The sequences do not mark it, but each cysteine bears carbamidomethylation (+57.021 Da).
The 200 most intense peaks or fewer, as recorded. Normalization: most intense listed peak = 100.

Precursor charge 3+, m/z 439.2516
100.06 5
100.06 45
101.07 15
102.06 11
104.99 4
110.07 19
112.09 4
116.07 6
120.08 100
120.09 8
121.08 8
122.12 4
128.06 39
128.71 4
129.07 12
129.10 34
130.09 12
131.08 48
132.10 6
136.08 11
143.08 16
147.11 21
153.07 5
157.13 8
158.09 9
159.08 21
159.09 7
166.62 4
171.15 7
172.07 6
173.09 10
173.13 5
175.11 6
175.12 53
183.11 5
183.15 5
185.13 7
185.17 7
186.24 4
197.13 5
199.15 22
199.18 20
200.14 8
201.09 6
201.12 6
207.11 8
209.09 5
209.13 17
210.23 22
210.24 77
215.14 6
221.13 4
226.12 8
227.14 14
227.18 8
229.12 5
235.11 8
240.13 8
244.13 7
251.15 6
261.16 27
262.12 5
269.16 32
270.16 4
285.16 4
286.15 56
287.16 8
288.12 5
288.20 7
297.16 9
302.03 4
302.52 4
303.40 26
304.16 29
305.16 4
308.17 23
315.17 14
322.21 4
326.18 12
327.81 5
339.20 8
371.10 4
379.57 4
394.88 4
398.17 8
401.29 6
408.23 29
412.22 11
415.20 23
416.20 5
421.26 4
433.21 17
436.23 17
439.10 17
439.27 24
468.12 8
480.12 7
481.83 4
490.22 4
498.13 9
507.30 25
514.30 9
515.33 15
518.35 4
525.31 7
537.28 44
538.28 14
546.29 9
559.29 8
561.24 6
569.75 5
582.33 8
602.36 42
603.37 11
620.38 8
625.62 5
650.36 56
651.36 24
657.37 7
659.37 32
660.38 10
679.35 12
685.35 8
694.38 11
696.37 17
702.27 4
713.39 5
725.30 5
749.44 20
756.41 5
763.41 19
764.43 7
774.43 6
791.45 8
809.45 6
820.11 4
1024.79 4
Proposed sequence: KADPLGNLVFNK
Probability: 0.99
Mods: none; Elemental formula: C60H98N16O17; Monoisotopic mass: 1314.7296 Da; Precursor error: +2.6 ppm; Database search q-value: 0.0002; Observed mass: 1314.733 Da; Specificity: one end was not made by the enzyme
Peak identities: F immonium (120.08), F immonium 13C (121.08), y1-H2O (129.10), y1-NH3 (130.09), y2 2+ (131.08), y1 (147.11), b2-NH3 (183.11), b2 (200.14), y2-NH3 (244.13), y2 (261.16), internal-LGN (285.16), b3-H2O (297.16), b3 (315.17), y3 (408.23), b4 (412.22), y4 (507.30), b5 (525.31), b6 (582.33), y5 (620.38), b7-NH3 (679.35), b7 (696.37), y7 (791.45), b8 (809.45)

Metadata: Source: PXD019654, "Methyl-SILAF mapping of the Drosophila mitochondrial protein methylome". Source species: Drosophila melanogaster. Protease for the digest: trypsin. The technique used to fragment the peptides was HCD.